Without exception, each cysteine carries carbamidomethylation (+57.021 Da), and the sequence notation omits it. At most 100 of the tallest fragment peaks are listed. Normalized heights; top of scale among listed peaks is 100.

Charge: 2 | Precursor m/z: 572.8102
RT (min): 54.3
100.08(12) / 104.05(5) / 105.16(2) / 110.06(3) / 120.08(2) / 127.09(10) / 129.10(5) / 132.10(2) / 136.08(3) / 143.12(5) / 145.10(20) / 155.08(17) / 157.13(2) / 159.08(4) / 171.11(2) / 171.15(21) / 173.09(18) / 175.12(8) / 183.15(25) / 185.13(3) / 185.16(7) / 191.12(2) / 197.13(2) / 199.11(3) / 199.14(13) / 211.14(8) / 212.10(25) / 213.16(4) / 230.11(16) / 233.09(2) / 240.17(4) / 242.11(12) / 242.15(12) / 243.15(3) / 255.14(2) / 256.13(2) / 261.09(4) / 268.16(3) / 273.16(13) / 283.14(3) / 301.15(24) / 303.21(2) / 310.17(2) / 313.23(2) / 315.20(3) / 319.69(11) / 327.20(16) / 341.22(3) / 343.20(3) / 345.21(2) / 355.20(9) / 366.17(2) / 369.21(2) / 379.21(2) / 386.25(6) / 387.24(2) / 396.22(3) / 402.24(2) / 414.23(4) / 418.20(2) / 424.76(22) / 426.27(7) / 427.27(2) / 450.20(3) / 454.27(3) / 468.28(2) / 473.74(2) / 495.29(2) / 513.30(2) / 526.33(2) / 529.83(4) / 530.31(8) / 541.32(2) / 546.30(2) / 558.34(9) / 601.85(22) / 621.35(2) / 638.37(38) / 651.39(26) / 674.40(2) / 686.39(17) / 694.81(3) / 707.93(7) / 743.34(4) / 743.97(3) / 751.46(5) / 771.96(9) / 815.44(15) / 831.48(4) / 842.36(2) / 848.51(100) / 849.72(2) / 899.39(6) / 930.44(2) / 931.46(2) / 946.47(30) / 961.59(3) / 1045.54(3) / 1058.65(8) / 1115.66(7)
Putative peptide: VVMEGVQNLR
Assignment confidence: 0.99
Also possible: none
Calculated mass: 1143.6070 Da
Error: -1.0 ppm
Bonds covered: 7 of 9
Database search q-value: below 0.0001
Order taken from the database: G5-V6, N8-L9
Peak annotations:
immonium M	104.05
a2	171.15
y1	175.12
b2	199.14
y3	402.24
y8(2+)	473.74
y4	530.31
y6	686.39
y7	815.44
y8	946.47
y9	1045.54
Probably co-isolated: ATGAIVSGPIPLPTHKR (3+, m/z 572.33): b2 173.09, b3 230.11, b4 301.15, y2 303.21, b5 414.23, b6 513.30, y4 541.32, y5 638.37, y6 751.46, y7 848.51, y8 961.59, y9 1058.65, y10 1115.66

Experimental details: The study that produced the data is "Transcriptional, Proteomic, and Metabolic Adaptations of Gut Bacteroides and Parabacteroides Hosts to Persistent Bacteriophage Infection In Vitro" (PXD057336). The digest was prepared with trypsin. The spectra come from Orbitrap Exploris 480, and fragmentation was by HCD.